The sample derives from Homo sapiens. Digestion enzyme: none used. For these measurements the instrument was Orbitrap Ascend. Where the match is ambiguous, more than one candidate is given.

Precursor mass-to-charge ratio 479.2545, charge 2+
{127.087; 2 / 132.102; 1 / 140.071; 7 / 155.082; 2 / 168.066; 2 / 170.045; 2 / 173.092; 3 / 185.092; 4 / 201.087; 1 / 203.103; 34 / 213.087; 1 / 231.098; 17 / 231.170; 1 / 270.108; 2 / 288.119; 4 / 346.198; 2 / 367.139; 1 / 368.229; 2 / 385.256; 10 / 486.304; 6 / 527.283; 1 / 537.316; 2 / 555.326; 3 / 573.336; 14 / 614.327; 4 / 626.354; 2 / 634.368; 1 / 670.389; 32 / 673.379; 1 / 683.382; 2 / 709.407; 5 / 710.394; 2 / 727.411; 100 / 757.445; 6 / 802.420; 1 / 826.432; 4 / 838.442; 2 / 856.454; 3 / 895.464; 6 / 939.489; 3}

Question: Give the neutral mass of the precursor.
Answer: Evaluating 2 × (m/z − 1.00728) gives 956.494 Da.

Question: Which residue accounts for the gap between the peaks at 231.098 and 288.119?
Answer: For a gap of 57.021, the match is glycine (G), with residue mass 57.021.

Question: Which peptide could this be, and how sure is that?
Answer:
- TEGPSTPRL	99%

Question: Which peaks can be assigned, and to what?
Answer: 132.102 [y1], 385.256 [y3], 486.304 [y4], 573.336 [y5], 670.389 [y6], 727.411 [y7], 856.454 [y8], 231.098 [b2], 288.119 [b3], 368.229 [y3-NH3], 555.326 [y5-H2O], 838.442 [y8-H2O], 213.087 [b2-H2O], 270.108 [b3-H2O], 203.103 [a2], 127.087 [internal-GP-CO], 155.082 [internal-GP], 185.092 [internal-PS]

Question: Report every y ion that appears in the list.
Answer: y1, y3, y4, y5, y6, y7 and y8.

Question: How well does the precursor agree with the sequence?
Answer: Calculation gives m/z 479.2536, hence an error of +1.8 ppm.